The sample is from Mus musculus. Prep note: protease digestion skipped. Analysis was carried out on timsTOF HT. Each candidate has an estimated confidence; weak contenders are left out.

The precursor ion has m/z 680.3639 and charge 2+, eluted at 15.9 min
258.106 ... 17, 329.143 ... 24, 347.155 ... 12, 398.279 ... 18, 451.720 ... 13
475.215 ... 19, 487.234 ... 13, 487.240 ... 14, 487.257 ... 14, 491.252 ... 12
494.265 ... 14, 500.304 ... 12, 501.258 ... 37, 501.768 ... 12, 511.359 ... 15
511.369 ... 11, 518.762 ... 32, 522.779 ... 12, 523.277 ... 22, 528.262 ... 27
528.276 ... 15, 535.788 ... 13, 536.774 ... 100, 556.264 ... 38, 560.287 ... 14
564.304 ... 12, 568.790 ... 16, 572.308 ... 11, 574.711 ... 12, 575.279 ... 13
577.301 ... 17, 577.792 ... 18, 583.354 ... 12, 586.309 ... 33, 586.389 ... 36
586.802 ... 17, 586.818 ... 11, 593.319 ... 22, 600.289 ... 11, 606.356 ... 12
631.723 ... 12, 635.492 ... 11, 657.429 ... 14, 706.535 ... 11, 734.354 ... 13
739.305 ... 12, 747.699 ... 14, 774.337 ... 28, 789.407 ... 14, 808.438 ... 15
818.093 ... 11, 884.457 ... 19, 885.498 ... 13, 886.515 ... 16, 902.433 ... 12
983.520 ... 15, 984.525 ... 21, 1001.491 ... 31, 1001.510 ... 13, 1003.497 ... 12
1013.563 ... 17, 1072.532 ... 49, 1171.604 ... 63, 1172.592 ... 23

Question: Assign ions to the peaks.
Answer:
y6 586.389
y7 +A 657.429
y9 +NN 885.498
y10 +Q 1013.563
b4 347.155
b5 +Q 475.215
b8 +NNA 774.337
b9 +K 902.433
b9 2+ 451.720
b10 +V 1001.510
b10 2+ 501.258
b11 +A 1072.532
b11 2+ 536.774
b12 +V 1171.604
b12 2+ 586.309
b3-H2O 258.106
b4-H2O 329.143
b11-NH3 2+ 528.262
b12-H2O 2+ 577.301
b12-NH3 2+ 577.792

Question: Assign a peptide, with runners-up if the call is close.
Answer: STSAQNNAKVAVLG
Estimated probability: 0.99
Next best: none

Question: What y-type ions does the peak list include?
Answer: y6, y7, y9 and y10.